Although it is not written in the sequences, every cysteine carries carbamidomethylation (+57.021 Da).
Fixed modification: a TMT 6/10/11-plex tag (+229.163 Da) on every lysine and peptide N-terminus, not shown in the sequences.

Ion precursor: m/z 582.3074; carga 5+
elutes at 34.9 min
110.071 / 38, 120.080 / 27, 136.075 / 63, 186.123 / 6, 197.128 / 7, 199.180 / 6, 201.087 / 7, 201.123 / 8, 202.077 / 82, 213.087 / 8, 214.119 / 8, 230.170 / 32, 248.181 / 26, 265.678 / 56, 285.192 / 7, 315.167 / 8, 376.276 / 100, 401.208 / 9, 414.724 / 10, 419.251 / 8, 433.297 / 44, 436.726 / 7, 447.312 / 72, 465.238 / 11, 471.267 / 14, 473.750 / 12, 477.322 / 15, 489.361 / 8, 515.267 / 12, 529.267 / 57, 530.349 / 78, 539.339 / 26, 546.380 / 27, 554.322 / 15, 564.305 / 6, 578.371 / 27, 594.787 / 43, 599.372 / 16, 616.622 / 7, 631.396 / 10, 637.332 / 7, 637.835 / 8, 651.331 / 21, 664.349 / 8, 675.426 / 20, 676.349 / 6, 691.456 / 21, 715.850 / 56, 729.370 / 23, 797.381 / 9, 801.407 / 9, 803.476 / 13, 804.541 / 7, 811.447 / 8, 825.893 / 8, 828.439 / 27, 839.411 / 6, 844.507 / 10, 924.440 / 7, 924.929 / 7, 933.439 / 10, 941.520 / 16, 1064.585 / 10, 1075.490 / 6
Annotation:
| m/z | ion |
|---|---|
| 110.071 | imm. H |
| 120.080 | imm. F |
| 136.075 | imm. Y |
| 186.123 | internal NV-CO |
| 201.123 | internal VT |
| 214.119 | internal NV |
| 230.170 | cleaved tag |
| 265.678 | y3^2 |
| 315.167 | internal TNV |
| 376.276 | y1 |
| 401.208 | b5^2 |
| 433.297 | y2 |
| 436.726 | b6^2 |
| 465.238 | b7^2 |
| 529.267 | b8^2 |
| 530.349 | y3 |
| 594.787 | b9^2 |
| 631.396 | y4 |
| 651.331 | b10^2 |
| 664.349 | b4 |
| 715.850 | b11^2 |
| 797.381 | b12^2 |
| 801.407 | b5 |
| 825.893 | b13^2 |
| 844.507 | y7 |
| 924.440 | b15-H2O^2 |
| 924.929 | b15-NH3^2 |
| 933.439 | b15^2 |
Assignment: EGTFHAGQMIEYGTNVVGGVTPGK
Probability correct: 99%
Alternatives: none
Error: +0.1 ppm
Intensity explained: 56%
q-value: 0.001
Protein: Succinate--CoA ligase [ADP-forming] subunit alpha (sucD, A0A1Z3W3T2)
Precursor neutral mass: 2906.501 Da
Order taken from the database: E1-F4, T14-N15, G18-V20

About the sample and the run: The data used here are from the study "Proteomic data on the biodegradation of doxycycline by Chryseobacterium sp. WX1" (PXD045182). Species: Chryseobacterium sp. P567. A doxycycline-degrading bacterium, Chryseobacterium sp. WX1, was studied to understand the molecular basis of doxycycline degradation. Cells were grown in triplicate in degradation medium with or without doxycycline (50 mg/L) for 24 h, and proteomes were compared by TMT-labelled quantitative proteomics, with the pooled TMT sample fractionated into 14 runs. Experimental condition: strain: WX1; material: cells; time: 24 h; medium: doxycycline degradation medium. Cleavage enzyme: trypsin. MS2 spectra: HCD, acquired on Orbitrap Exploris 480.